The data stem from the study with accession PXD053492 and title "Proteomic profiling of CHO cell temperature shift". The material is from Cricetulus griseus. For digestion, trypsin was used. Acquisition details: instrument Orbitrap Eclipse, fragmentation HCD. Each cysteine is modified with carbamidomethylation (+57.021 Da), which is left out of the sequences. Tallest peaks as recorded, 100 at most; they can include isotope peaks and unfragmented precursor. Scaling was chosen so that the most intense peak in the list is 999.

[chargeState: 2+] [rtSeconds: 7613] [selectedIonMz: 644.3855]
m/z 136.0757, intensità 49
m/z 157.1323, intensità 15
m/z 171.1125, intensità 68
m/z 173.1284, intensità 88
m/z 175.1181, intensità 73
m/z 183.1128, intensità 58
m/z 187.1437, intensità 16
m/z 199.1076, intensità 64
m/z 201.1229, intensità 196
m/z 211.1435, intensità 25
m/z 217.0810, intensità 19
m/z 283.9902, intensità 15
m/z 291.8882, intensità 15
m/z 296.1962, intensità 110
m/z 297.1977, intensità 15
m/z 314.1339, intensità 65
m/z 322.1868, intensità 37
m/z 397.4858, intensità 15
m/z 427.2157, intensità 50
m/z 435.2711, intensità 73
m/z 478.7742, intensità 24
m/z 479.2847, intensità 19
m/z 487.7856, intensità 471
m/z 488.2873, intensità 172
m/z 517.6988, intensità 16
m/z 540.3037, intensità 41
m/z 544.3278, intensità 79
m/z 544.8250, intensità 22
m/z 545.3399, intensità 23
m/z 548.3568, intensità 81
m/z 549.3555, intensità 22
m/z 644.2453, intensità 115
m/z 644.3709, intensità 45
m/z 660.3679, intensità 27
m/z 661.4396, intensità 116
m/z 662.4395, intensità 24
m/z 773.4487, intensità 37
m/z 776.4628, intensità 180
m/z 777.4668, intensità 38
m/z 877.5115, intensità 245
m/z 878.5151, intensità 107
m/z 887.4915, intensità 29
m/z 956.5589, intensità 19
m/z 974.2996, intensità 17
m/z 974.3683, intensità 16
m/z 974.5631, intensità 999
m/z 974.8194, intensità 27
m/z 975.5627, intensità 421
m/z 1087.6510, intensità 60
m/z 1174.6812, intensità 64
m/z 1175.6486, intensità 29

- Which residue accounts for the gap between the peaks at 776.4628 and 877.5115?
  The observed gap, 101.0487, agrees with the residue mass of threonine (T), 101.0477.

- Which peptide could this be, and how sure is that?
  LSLPTDLLIFR
Chance of being right: 99%

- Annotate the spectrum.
  175.1181 → y1
322.1868 → y2
435.2711 → y3
548.3568 → y4
661.4396 → y5
776.4628 → y6
877.5115 → y7
974.5631 → y8
487.7856 → y8(2+)
1087.6510 → y9
544.3278 → y9(2+)
1174.6812 → y10
201.1229 → b2
956.5589 → y8-H2O
183.1128 → b2-H2O
296.1962 → b3-H2O
173.1284 → a2
171.1125 → int PT-CO
199.1076 → int PT
211.1435 → int LP
217.0810 → int TD
314.1339 → int PTD
427.2157 → int LPTD
540.3037 → int PTDLL
297.1977 → b3-H2O 13C
488.2873 → y8(2+) 13C
544.8250 → y9(2+) 13C
549.3555 → y4 13C
662.4395 → y5 13C
777.4668 → y6 13C
878.5151 → y7 13C
975.5627 → y8 13C

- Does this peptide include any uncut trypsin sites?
  It has none.

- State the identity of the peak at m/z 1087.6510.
  m/z 1087.6510 is labelled y9, which refers to the last 9 residues (LPTDLLIFR), charge 1+.